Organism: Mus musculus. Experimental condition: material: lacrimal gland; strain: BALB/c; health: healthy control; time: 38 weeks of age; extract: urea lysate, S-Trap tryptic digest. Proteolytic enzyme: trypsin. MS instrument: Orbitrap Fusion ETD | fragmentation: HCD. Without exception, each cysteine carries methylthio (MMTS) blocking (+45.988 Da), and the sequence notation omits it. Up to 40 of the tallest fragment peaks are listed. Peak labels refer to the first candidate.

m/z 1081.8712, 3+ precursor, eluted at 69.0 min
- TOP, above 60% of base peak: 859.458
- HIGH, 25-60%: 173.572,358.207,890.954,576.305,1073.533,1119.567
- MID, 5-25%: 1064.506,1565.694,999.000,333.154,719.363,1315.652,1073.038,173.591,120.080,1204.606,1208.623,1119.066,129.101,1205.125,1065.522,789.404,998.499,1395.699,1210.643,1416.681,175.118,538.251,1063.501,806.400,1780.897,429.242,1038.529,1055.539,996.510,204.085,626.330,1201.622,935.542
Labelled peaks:
| m/z | ion |
|---|---|
| 358.21 | y3 |
| 429.24 | y4 |
| 576.31 | y5 |
| 1780.90 | y17 |
| 890.95 | y17^2 |
| 998.50 | y20^2 |
| 1119.07 | y23^2 |
| 333.15 | b3 |
| 1073.04 | b22^2 |
| 129.10 | y1-H2O |
| 1064.51 | b22-NH3^2 |
| 120.08 | immonium F |
| 999.00 | y20^2+i |
| 1073.53 | b22^2+i |
| 1119.57 | y23^2+i |
Candidate peptides:
* FGQAATMEGIGAIGGTPPAFNRPAPGAEFAPNK as its M+1 isotope, probability 0.85
Molecular formula: C145H220N40O43S
Bond coverage: 8 of 32